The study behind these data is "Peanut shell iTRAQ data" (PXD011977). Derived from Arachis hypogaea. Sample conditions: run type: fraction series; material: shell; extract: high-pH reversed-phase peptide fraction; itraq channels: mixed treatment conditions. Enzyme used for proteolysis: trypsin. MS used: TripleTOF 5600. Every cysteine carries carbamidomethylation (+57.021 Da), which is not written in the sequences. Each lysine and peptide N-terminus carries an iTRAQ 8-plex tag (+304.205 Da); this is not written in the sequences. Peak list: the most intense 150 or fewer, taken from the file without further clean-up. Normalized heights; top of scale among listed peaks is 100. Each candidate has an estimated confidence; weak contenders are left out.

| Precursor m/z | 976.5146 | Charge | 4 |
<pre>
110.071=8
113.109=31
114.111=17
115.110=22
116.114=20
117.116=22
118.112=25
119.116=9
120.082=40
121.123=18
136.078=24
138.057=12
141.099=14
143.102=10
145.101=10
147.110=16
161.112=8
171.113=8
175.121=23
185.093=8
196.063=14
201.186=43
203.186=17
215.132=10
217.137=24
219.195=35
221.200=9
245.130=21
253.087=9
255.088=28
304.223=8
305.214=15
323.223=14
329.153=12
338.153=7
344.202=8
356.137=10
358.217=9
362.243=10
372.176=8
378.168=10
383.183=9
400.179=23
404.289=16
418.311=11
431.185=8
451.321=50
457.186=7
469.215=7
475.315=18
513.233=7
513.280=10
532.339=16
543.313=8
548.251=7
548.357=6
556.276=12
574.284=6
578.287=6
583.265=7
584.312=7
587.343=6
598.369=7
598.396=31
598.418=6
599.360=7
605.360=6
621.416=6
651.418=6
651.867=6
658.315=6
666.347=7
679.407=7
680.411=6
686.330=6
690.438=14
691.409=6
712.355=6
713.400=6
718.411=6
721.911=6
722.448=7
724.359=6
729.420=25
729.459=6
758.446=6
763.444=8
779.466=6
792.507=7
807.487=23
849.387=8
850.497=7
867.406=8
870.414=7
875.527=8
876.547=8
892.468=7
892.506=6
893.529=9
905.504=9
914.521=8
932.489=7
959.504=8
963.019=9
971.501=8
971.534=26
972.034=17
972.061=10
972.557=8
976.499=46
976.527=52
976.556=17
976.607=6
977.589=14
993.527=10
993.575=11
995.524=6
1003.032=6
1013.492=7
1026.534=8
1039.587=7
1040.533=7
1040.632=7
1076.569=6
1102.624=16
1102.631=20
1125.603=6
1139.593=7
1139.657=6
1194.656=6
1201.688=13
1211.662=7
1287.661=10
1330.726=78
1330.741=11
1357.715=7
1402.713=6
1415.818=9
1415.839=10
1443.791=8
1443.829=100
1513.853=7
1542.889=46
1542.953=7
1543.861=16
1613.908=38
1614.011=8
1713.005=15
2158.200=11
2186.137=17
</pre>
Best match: VALQRDDVELVAVNDPFITTDYMTYMFK
Reliability: 0.99
Precursor mass error: +5.1 ppm; Matched intensity: 39%; Bonds covered: 17 of 27; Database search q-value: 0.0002
Matched peaks: b10 at 1443.829 | b9 at 1330.726 | y1 at 451.321 | b11 at 1542.889 | b12 at 1613.908 | y2 at 598.396 | reporter at 113.109 | b15²⁺ at 971.534 | y3 at 729.420 | reporter at 118.112 | imm. Y at 136.078 | reporter at 117.116 | reporter at 115.110 | reporter at 116.114 | b2 at 475.315 | b17 at 2186.137 | b15²⁺ isotope at 972.034 | reporter at 114.111 | b1 at 404.289 | b7 at 1102.624 | intact tag at 305.214 | b13 at 1713.005 | b8 at 1201.688 | a17 at 2158.200 | y5 at 993.527 | int. LQRD at 513.280 | y7 at 1287.661 | reporter at 119.116 | b14-NH3²⁺ at 905.504 | b15-NH3²⁺ at 963.019 | a10 at 1415.818 | int. PFI at 358.217 | b11-NH3²⁺ at 763.444 | b10-H2O²⁺ at 713.400 | y4 at 892.506